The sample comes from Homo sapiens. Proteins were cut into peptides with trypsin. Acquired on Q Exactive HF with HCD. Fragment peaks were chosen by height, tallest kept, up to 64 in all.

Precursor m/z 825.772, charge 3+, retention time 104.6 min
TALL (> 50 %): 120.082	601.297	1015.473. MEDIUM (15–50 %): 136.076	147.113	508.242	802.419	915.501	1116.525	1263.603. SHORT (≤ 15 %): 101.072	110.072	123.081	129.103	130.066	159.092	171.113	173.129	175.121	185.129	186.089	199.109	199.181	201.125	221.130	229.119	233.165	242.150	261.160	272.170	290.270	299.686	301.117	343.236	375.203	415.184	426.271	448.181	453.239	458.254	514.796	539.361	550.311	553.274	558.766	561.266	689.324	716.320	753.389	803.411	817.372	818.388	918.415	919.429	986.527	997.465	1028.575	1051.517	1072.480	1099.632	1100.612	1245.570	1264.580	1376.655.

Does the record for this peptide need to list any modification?
No.

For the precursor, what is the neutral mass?
2474.294 Da, obtained as 3 × (m/z − 1.00728).

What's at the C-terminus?
Arginine, i.e. R.

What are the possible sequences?
1. IDQGFLGAIIALFTPTTDPEAER, 99%

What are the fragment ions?
175.121 [y1+], 375.203 [y3+], 601.297 [y5+], 716.320 [y6+], 817.372 [y7+], 918.415 [y8+], 1015.473 [y9+], 508.242 [y9++], 1116.525 [y10+], 558.766 [y10++], 1263.603 [y11+], 1376.655 [y12+], 229.119 [b2+], 561.266 [b5+], 802.419 [b8+], 915.501 [b9+], 1028.575 [b10+], 1099.632 [b11+], 997.465 [y9-H2O+], 1245.570 [y11-H2O+], 201.125 [a2+], 171.113 [LG internal], 185.129 [AI internal], 186.089 [QG internal], 199.109 [TP internal], 233.165 [FL-CO internal], 242.150 [LGA internal], 261.160 [FL internal], 301.117 [DQG internal], 415.184 [PTTD internal], 101.072 [immonium Q], 120.082 [immonium F]

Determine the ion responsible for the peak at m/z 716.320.
The peak at m/z 716.320 is assigned to y6+, which represents the last 6 residues (DPEAER), charge 1+.

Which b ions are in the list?
b2, b5, b8, b9, b10 and b11.

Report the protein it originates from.
Intermembrane lipid transfer protein VPS13C (VPS13C, Q709C8), residues 3272 to 3294.

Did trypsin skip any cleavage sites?
Zero.